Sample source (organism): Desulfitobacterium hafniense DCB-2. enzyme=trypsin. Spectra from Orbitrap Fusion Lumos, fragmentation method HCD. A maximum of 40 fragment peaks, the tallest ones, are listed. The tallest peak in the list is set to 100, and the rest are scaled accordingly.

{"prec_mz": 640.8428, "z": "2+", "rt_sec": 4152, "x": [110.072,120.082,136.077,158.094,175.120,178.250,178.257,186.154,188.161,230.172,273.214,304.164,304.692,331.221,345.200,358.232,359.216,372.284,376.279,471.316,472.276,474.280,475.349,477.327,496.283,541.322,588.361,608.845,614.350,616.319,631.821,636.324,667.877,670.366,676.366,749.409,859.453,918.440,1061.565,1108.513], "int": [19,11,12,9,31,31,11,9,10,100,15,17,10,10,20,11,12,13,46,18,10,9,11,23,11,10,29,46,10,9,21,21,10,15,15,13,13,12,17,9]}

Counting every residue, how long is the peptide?
Its length is 8 residues.

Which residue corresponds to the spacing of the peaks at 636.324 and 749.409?
That is a gap of 113.085, so it matches leucine or isoleucine (L/I) (residue mass 113.084).

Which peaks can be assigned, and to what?
175.120 (y1 +R) | 304.164 (y2 +E) | 359.216 (b1 +[TMT6plex]-E) | 636.324 (b3 +YN) | 749.409 (b4 +L) | 158.094 (y1-NH3) | 331.221 (a1) | 136.077 (imm. Y) | 230.172 (intact tag)

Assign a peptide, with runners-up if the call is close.
[TMT6plex]-EYNLVEER (99%)

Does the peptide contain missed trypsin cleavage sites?
There are none.